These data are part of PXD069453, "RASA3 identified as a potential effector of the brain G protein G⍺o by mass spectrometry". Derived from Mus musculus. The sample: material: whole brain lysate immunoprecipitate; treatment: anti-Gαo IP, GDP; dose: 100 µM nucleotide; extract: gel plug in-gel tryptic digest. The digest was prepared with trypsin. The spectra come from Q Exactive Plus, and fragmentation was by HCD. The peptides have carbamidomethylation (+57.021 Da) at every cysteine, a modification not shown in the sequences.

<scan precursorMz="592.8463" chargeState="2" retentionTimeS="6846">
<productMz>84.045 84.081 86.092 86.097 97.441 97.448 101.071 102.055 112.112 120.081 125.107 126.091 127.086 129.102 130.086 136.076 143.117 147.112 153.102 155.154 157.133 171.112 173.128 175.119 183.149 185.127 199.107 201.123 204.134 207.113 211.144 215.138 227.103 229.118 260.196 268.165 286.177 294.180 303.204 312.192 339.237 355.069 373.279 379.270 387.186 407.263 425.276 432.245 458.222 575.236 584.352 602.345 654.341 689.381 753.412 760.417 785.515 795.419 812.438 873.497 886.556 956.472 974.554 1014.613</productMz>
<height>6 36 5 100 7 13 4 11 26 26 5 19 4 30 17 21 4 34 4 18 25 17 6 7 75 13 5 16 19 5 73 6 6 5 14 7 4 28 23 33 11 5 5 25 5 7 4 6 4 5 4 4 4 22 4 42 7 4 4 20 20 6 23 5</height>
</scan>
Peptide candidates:
1) [+26.0157]-IATLASGLEVGK: 85%
Intensity explained: 72%; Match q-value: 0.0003; Species: Mus musculus; Precursor neutral mass: 1183.678 Da; Stretches of unproven order: I1-A2, G7-L8
Peak labels: y1 = 147.112, y2 = 204.134, y3 = 303.204, y4 = 432.245, y6 = 602.345, y7 = 689.381, y8 = 760.417, y9 = 873.497, y10 = 974.554, b2 = 211.144, b3 = 312.192, b4 = 425.276, y1-18 = 129.102, y1-17 = 130.086, y3-17 = 286.177, b3-18 = 294.180, b4-18 = 407.263, a1 = 112.112, a2 = 183.149, internal-GL-28 = 143.117, internal-LA-28 = 157.133, internal-GL = 171.112, internal-LA = 185.127, internal-EV-28 = 201.123, internal-TL = 215.138, internal-EV = 229.118, internal-SGLE = 387.186, Imm-E-18 = 84.045, Imm-K-17 = 84.081, Imm-L/I = 86.097, Imm-E = 102.055